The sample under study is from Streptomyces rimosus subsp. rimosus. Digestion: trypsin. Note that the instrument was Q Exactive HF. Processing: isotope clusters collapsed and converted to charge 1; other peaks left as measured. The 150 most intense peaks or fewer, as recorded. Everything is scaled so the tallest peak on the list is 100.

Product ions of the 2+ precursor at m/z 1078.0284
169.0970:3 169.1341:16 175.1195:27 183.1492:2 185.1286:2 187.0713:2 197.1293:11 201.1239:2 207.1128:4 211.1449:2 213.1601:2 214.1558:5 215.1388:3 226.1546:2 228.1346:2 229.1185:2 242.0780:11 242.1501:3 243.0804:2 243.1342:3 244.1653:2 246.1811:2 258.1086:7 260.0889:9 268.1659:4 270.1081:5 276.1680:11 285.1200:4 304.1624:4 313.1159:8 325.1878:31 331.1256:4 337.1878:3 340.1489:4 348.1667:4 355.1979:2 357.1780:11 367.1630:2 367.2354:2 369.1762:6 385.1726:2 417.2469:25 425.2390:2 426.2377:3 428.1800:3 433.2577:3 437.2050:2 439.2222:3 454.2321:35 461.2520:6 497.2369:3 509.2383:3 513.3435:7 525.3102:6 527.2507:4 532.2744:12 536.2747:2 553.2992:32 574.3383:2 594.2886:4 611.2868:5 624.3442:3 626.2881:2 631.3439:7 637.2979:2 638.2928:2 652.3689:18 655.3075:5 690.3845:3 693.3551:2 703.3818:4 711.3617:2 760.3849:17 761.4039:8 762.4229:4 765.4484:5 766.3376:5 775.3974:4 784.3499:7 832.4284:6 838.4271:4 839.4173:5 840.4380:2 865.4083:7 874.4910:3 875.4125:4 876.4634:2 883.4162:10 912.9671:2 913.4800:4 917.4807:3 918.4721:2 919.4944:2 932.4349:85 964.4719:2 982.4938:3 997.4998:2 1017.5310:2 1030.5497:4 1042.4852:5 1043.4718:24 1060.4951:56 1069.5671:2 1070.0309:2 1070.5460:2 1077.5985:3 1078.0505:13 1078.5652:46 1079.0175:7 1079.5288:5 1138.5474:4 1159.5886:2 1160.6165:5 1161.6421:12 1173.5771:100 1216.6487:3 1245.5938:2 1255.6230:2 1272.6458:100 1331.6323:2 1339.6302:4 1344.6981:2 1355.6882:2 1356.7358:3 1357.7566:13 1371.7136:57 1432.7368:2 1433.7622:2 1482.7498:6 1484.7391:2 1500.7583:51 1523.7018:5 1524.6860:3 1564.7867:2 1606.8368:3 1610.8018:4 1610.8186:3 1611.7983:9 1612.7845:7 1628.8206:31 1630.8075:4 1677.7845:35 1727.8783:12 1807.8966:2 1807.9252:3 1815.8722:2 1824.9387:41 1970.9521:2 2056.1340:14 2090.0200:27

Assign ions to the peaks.
* 169.10 = internal AP
* 169.13 = internal PV-CO
* 175.12 = y1
* 197.13 = internal PV
* 201.12 = internal EV-CO
* 213.16 = internal VL
* 214.16 = internal LQ-CO
* 215.14 = internal LE-CO
* 228.13 = internal VQ
* 229.12 = internal EV
* 242.08 = b3-H2O
* 242.15 = internal LQ
* 243.08 = b3-H2O+i
* 243.13 = internal LE
* 258.11 = internal QE
* 260.09 = b3
* 268.17 = internal APV
* 304.16 = y2
* 313.12 = b4-H2O
* 325.19 = internal PVQ
* 331.13 = b4
* 355.20 = internal SAPV
* 357.18 = internal VQE
* 417.25 = y3
* 428.18 = b5
* 454.23 = internal PVQE
* 509.24 = b6-H2O
* 527.25 = b6
* 532.27 = y4
* 553.30 = internal PVQEV
* 631.34 = y5
* 637.30 = b7-H2O
* 652.37 = internal PVQEVV
* 655.31 = b7
* 760.38 = y6
* 766.34 = b8-H2O
* 784.35 = b8
* 865.41 = b9-H2O
* 875.41 = y7
* 883.42 = b9
* 912.97 = y16²⁺
* 932.43 = y8
* 964.47 = b10-H2O
* 982.49 = b10
* 1042.49 = y9-H2O
* 1043.47 = y9-NH3
* 1060.50 = y9
* 1173.58 = y10
* 1255.62 = y11-NH3
* 1272.65 = y11
* 1371.71 = y12
* 1482.75 = y13-H2O
* 1500.76 = y13
* 1610.80 = y14-H2O
* 1611.80 = y14-NH3
* 1628.82 = y14
* 1727.88 = y15
* 1807.93 = y16-NH3
* 1824.94 = y16

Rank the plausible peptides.
GDSAPVQEVVLQGDEVDLER - 99%

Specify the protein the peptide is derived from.
3-octaprenyl-4-hydroxybenzoate carboxy-lyase (ubiD, A0ABY3Z3T3), residues 121 to 140.

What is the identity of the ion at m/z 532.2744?
Identity of m/z 532.2744: y4 - the last 4 residues (DLER), charge 1+.

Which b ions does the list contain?
b3, b4, b5, b6, b7, b8, b9 and b10.

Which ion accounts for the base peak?
The peak at m/z 1173.5771 is assigned to y10, which represents the last 10 residues (LQGDEVDLER), charge 1+.